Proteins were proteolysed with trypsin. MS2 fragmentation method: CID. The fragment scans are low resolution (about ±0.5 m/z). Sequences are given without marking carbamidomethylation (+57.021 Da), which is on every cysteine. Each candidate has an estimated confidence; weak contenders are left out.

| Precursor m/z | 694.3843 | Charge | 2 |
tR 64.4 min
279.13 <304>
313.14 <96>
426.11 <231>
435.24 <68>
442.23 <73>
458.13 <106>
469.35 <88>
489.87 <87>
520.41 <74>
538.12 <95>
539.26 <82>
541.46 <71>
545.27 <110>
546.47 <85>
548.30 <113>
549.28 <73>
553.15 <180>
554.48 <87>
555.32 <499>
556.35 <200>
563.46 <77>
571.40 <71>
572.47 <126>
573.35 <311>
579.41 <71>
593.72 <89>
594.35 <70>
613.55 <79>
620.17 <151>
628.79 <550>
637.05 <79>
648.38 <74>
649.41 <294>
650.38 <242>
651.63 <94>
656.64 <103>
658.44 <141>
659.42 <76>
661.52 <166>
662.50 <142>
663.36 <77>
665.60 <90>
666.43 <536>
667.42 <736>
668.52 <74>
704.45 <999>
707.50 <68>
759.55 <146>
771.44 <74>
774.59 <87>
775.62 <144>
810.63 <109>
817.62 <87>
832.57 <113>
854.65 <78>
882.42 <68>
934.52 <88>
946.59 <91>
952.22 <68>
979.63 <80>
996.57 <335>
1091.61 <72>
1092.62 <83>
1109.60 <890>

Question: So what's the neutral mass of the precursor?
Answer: 1386.754 Da, from (m/z − 1.00728) × 2.

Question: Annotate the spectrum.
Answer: y6 = 704.45, b10 = 1109.60, b6-NH3 = 667.42, b6-H2O = 666.43, b9 = 996.57, y2 = 279.13, b5 = 556.35, y7 = 832.57, y8 = 946.59, b10-NH3 = 1092.62, b9-NH3 = 979.63, b6-NH3 13C = 668.52, y4 = 520.41, b4 = 442.23, b10-H2O = 1091.61

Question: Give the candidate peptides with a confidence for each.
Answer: LLSQNQPSQIFL [very strong, 99%]